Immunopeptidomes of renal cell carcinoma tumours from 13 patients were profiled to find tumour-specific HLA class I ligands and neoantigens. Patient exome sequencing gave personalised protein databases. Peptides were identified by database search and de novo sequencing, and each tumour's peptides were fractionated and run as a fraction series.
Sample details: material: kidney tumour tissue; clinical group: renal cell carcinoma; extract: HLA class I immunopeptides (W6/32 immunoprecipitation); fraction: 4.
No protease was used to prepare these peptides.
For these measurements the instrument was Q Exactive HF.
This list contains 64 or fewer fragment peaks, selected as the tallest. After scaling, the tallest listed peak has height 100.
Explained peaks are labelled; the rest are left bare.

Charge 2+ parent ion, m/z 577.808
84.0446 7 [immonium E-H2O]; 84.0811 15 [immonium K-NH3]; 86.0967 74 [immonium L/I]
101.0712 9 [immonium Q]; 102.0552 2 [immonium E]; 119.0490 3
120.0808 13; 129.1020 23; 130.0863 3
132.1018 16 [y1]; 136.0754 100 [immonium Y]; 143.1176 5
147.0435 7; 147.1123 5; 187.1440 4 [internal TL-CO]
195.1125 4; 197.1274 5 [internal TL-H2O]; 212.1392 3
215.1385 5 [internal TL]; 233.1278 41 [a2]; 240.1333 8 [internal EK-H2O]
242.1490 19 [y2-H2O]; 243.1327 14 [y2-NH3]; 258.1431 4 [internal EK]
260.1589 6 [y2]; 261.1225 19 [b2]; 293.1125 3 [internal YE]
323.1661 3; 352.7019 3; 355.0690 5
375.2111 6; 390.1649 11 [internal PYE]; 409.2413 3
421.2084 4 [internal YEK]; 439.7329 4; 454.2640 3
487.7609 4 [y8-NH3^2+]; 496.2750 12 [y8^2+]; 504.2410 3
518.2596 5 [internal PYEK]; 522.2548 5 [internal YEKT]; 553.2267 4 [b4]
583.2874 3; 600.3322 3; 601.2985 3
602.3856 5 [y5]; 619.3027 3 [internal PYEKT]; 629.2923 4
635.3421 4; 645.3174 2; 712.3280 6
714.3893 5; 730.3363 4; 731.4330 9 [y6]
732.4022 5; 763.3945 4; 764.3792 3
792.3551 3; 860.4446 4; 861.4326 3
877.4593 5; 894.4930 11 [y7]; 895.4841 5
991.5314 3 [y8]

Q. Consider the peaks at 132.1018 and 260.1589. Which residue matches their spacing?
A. Between the peaks lies a gap of 128.0571, matching glutamine (Q), for which the residue mass is 128.0586.

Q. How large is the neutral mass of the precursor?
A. The neutral mass is 1153.601 Da, from (m/z − 1.00728) × 2.

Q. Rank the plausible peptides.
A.
1. YPYEKTLQL: confident

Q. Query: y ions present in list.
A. y1, y2, y5, y6, y7 and y8.